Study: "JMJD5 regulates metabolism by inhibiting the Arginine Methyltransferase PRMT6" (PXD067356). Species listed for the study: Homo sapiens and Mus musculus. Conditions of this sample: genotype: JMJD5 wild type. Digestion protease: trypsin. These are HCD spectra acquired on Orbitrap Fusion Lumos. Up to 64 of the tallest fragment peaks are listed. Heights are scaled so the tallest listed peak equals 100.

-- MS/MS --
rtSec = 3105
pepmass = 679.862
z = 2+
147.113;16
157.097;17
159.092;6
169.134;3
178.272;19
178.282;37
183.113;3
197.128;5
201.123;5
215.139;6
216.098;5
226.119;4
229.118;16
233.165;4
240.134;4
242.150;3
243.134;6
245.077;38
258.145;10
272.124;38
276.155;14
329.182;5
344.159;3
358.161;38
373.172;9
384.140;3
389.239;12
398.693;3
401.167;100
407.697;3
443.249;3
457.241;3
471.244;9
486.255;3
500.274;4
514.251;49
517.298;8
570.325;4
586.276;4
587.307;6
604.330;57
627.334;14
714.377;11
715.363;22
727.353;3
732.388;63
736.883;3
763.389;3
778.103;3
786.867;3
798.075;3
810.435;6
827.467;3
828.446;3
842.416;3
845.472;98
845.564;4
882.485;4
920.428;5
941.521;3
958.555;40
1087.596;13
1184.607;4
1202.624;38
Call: [Carbamyl]-LDELLQSQIEK (90%)
Molecular formula: C58H99N15O22
Calculated monoisotopic mass: 1357.7089 Da
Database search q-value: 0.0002
Source protein: PMS1 protein homolog 1 (PMS1, P54277)
Protein positions: 678-688
Protein's organism: Homo sapiens
Neutral mass: 1357.709 Da
Residues the ladder does not order: none
Annotation:
- b3, 401.167
- y7, 845.472
- y6, 732.388
- y5, 604.330
- b4, 514.251
- y8, 958.555
- y10, 1202.624
- internal-DEL, 358.161
- b2, 272.124
- internal-DE, 245.077
- y6-NH3, 715.363
- b1, 157.097
- y1, 147.113
- y2, 276.155
- b5, 627.334
- y9, 1087.596
- y3, 389.239
- y6-H2O, 714.377
- y2-H2O, 258.145
- a3, 373.172
- internal-DELL, 471.244
- y4, 517.298
- y5-NH3, 587.307
- internal-EL, 243.134
- internal-EL-CO, 215.139
- internal-LQS, 329.182
- internal-QS, 216.098
- y4-NH3, 500.274
- y10-H2O, 1184.607
- y7-NH3, 828.446
- internal-QSQ, 344.159
- internal-LQSQ, 457.241
- y7-H2O, 827.467
- internal-LQ, 242.150
- a4, 486.255